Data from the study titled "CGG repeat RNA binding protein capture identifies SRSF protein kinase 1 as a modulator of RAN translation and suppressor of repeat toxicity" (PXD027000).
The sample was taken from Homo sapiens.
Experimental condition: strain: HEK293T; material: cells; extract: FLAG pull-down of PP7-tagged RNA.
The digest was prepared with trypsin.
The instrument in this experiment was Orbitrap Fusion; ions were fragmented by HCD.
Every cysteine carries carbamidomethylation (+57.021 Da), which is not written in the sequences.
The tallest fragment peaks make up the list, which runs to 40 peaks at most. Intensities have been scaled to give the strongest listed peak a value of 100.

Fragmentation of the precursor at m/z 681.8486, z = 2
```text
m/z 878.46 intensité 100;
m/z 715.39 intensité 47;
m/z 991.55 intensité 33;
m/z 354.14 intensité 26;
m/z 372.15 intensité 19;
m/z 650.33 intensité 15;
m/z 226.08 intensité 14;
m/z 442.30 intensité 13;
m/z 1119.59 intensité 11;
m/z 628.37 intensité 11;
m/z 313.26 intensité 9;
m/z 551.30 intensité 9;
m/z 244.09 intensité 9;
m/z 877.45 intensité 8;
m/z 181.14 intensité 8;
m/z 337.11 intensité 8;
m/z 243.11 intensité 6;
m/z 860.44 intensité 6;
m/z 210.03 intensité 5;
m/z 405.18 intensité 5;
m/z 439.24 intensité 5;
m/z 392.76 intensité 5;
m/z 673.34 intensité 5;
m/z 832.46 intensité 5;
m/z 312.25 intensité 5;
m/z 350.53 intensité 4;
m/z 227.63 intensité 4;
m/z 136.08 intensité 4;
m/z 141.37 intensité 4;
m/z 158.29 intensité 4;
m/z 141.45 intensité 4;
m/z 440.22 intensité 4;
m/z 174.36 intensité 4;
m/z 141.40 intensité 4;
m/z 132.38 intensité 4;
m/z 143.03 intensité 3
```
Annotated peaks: 181.14 = y1 +R(+6.02); 313.26 = y2 +K(+4.03); 442.30 = y3 +E; 628.37 = y5 +AD; 715.39 = y6 +S; 878.46 = y7 +Y; 991.55 = y8 +I; 244.09 = b2 +EN; 372.15 = b3 +Q; 551.30 = y9-H2O 2+; 226.08 = b2-H2O; 354.14 = b3-H2O; 673.34 = p-NH3 2+; 243.11 = internal NQ; 136.08 = imm(Y)
Assignment: ENQIYSADEK(+4.03)R(+6.02), confident
Modified residues: a SILAC label on K10 and a heavy SILAC label on R11
Formula: C50[13C]6H85[2H]4N17O22
Calculated mass: 1361.6820 Da
Error: +0.4 ppm
Bond coverage: 8 of 10
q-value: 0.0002
Measured neutral mass: 1361.683 Da